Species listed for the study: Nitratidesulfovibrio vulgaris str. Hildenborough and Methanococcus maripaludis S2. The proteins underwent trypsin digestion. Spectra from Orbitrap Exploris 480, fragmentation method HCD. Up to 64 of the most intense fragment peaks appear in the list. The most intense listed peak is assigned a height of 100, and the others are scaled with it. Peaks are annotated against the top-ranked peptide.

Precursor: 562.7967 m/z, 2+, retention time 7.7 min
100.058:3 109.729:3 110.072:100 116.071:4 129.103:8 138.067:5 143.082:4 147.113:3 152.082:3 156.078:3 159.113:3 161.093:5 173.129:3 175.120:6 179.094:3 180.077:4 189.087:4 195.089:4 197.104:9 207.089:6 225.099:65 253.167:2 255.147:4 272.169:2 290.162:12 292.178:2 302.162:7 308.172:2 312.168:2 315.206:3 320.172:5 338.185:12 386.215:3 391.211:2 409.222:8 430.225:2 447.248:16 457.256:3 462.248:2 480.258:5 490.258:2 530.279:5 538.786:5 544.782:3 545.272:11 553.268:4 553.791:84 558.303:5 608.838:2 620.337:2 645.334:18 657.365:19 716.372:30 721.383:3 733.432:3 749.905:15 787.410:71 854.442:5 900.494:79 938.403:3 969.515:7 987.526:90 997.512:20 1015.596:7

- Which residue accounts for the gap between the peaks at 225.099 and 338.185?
  The residue mass of leucine or isoleucine (L/I) is 113.084, which matches the gap of 113.086.

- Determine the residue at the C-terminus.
  Arginine, R.

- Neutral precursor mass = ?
  The value is 1123.579 Da, the product of (m/z − 1.00728) and 2.

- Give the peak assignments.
  y1+ 175.12, y4+ 386.22, y5+ 457.26, y6+ 558.30, y7+ 645.33, y8+ 716.37, y9+ 787.41, y10+ 900.49, y11+ 987.53, b2+ 225.10, b3+ 338.19, b4+ 409.22, b5+ 480.26, y2-NH3+ 255.15, y3-NH3+ 312.17, y11-H2O+ 969.52, b2-H2O+ 207.09, b3-H2O+ 320.17, b4-H2O+ 391.21, b5-H2O+ 462.25, a2+ 197.10, p-H2O++ 553.79, int(AA) 143.08, int(ST-CO) 161.09, int(ST) 189.09, imm H 110.07

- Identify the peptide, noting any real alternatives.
  HSIAASTAGGPR, 0.99

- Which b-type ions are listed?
  b2, b3, b4 and b5.